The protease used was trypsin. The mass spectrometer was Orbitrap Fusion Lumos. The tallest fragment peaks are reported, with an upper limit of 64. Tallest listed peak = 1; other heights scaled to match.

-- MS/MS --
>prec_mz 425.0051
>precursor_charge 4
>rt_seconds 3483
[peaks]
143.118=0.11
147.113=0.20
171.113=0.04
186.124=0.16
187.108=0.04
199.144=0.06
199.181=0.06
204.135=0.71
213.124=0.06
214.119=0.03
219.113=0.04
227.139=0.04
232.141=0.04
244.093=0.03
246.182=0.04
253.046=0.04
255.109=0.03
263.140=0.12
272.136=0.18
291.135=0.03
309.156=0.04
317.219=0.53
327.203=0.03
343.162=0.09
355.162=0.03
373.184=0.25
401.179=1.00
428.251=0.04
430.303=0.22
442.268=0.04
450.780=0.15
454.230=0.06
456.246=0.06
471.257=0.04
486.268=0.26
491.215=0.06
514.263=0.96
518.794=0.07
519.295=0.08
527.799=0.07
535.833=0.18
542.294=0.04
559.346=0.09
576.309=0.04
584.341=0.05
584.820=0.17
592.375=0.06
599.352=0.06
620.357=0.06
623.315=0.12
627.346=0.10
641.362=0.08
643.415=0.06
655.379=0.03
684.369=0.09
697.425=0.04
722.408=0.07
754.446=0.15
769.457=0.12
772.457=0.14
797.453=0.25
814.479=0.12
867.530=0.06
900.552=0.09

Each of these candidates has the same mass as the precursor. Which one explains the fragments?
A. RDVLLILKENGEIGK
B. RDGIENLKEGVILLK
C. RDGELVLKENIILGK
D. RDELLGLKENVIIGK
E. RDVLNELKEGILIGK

Result: D, RDELLGLKENVIIGK.

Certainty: confident
Peak annotations:
143.118 int. LG-CO
147.113 y(1)
171.113 int. LG
186.124 y(2)-H2O
187.108 y(2)-NH3
204.135 y(2)
214.119 int. NV
244.093 int. EN
255.109 b(2)-NH3
272.136 b(2)
317.219 y(3)
327.203 int. NVI
343.162 int. ENV
373.184 a(3)
401.179 b(3)
428.251 int. GLKE
430.303 y(4)
442.268 y(8)-NH3^2+
450.780 y(8)^2+
456.246 int. ENVI
471.257 int. KENV
486.268 a(4)
514.263 b(4)
518.794 b(9)-H2O^2+
519.295 b(9)-H2O^2+ M+1
527.799 b(9)^2+
535.833 y(10)^2+
576.309 b(10)-NH3^2+
584.820 b(10)^2+
592.375 y(11)^2+
599.352 a(5)
627.346 b(5)
643.415 y(6)
684.369 b(6)
754.446 y(7)-H2O
769.457 a(7)
772.457 y(7)
797.453 b(7)
900.552 y(8)